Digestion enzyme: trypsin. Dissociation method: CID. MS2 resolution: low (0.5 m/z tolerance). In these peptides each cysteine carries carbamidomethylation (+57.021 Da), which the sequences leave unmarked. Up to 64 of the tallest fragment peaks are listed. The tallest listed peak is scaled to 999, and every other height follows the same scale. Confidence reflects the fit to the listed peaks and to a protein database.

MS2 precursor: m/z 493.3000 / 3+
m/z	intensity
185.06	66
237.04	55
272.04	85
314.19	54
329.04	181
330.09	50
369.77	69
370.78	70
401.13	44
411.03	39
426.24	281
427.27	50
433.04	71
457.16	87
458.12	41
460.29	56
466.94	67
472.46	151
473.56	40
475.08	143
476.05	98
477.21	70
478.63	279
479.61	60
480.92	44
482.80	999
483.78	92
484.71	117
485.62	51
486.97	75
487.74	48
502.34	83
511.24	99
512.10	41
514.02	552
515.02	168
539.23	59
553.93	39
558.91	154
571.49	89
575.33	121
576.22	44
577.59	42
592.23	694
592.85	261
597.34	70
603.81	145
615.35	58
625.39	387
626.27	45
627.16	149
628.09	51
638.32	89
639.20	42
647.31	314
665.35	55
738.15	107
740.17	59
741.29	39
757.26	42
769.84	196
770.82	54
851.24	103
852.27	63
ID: ALAAVQALLLGQGPR
Posterior probability: 0.99
Other possibilities: none
Modified residues: none
Monoisotopic mass: 1476.8776 Da
Mass error: +0.4 ppm
Bonds covered: 8 of 14
Neutral mass: 1476.878 Da
Matched peaks: 185.06 [b2] | 272.04 [y2] | 329.04 [y3] | 370.78 [y7^2+] | 426.24 [b9^2+ or b5] | 457.16 [y4] | 482.80 [b10^2+] | 502.34 [b11-H2O^2+] | 511.24 [b11^2+] | 514.02 [y5] | 515.02 [y5 13C] | 575.33 [b12^2+] | 603.81 [b13^2+] | 625.39 [b7] | 626.27 [b7 13C] | 627.16 [y6] | 628.09 [y6 13C] | 647.31 [y13^2+] | 738.15 [b8] | 740.17 [y7] | 851.24 [b9] | 852.27 [b9 13C]